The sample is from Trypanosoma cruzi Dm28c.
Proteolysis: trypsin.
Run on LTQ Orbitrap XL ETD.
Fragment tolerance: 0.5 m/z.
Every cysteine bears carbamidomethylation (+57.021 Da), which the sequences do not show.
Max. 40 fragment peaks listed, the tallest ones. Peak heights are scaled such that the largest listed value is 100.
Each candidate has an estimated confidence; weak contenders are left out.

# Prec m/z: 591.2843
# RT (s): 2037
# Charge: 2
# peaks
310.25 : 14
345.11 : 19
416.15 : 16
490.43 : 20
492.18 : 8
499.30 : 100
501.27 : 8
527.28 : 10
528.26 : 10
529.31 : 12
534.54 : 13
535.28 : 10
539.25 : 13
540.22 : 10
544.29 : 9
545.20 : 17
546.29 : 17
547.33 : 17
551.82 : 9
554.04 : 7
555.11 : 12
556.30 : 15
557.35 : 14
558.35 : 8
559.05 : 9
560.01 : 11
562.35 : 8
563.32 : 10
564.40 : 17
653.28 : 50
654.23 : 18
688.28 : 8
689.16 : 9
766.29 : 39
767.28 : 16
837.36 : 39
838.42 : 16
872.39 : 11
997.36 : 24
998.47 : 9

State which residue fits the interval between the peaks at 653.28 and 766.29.
The residue matching the gap of 113.01 is leucine or isoleucine (L/I), residue mass 113.08.

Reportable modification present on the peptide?
Nope.

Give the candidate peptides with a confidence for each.
1) LACAINNDYK | 0.99

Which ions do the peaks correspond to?
- 499.30: y8^2
- 653.28: y5
- 837.36: y7
- 766.29: y6
- 997.36: y8
- 345.11: b3
- 654.23: y5 isotope
- 838.42: y7 isotope
- 416.15: b4
- 767.28: y6 isotope
- 310.25: y2
- 539.25: y4
- 529.31: b5
- 872.39: b8
- 998.47: y8 isotope
- 501.27: a5

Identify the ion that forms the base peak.
m/z: 499.30 | Ion: y8^2 | Description: the last 8 residues (CAINNDYK), charge 2+

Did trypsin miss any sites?
Zero missed sites.